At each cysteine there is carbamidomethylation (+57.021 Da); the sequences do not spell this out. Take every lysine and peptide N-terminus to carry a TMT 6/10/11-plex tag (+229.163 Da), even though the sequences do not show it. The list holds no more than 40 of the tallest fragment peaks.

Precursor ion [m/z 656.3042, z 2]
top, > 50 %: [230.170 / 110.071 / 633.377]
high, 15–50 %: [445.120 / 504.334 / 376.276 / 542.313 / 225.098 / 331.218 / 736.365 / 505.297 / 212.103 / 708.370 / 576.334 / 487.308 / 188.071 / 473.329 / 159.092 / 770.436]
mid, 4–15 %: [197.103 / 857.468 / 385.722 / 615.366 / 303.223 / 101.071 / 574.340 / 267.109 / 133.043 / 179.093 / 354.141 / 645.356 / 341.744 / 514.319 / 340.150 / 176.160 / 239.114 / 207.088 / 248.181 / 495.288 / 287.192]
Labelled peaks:
505.297 b3
576.334 b4
736.365 b5
708.370 a5
101.071 imm(Q)
133.043 imm(C(cam))
230.170 whole tag
Hits:
1) FGAACAPTCQ, weak, 40%
Precursor neutral mass: 1310.594 Da

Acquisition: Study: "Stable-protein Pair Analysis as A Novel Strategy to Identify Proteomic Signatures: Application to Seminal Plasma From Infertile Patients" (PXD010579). The sample analysed here came from Homo sapiens. Experimental condition: material: seminal plasma. Peptides were generated by digestion with trypsin. The spectra come from LTQ Orbitrap Velos, and fragmentation was by HCD.